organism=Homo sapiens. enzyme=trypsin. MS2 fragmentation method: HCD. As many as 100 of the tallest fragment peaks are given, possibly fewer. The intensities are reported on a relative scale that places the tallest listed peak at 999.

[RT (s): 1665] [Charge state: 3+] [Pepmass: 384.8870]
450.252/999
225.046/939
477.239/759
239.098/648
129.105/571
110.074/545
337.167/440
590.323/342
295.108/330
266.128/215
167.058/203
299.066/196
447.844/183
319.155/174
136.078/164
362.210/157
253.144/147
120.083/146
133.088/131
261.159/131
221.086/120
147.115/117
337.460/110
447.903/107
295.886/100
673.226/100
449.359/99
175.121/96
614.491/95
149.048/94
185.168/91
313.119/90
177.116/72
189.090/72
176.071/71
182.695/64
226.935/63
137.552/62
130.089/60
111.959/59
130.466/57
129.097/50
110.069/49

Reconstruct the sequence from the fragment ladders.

The 3+ precursor ion, m/z 384.8870, has neutral mass 1151.639 Da.

With water plus a proton (19.018) as the starting point, the y ladder from the C-terminus reads:
y1 147.115: +128.097 = K
y2 261.159: +114.044 = N
y3 362.210: +101.051 = T
y4 477.239: +115.029 = D
y5 590.323: +113.084 = L/I
Last y -> MH+ (whole peptide): 562.32 = residues not identified by this step

From a start of one proton (1.007), the b ions read from the N-terminal end:
b2 266.128: +265.121 = a gap that fits H + Q (order open)
b3 337.167: +71.039 = A
b4 450.252: +113.085 = L/I

Across the two ladders, b 450.252 to the complement of y 590.323: 113.08 = L/I

Partial sequence: (265.121 Da)ALLLDTNK. L is written for L/I.

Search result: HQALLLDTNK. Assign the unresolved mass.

The gap of 265.121 is HQ, calculated 265.117.
Total: 1151.630 Da calculated, 1151.639 Da from the precursor.

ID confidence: near certain
Interpreted peaks: 110.074: immonium H; 129.105: y1-H2O; 130.089: y1-NH3; 147.115: y1; 261.159: y2; 266.128: b2; 319.155: b3-H2O; 337.167: b3; 362.210: y3; 450.252: b4; 477.239: y4; 590.323: y5